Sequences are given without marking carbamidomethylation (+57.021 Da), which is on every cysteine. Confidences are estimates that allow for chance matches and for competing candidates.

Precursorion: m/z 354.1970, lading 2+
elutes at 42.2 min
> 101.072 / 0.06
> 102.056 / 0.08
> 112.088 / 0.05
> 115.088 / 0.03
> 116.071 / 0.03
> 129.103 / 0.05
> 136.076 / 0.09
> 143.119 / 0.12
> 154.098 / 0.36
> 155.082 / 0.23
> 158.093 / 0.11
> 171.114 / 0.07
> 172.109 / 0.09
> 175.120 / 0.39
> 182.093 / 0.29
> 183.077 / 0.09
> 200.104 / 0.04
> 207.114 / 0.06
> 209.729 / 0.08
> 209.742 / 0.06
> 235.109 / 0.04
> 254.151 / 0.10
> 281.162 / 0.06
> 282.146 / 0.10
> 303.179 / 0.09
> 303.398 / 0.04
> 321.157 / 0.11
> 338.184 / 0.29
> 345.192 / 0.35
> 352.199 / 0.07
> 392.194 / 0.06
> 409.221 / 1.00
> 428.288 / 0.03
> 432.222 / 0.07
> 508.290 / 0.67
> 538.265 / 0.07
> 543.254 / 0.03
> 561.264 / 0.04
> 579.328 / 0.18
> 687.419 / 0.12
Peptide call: LGAGAYR [0.80]
Precursor neutral mass: 706.379 Da
Peak assignments: 175.120 -> y1, 338.184 -> y2, 409.221 -> y3, 171.114 -> b2, 158.093 -> y1-17, 321.157 -> y2-17, 392.194 -> y3-17, 281.162 -> b4-18, 352.199 -> b5-18, 143.119 -> a2, 345.192 -> precursor-18^2, 200.104 -> internal-AGA, 207.114 -> internal-AY-28, 235.109 -> internal-AY, 112.088 -> Imm-R-17, 136.076 -> Imm-Y

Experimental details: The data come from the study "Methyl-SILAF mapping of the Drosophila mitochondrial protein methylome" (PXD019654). Derived from Drosophila melanogaster. Enzyme used for proteolysis: trypsin. The fragmentation method was HCD.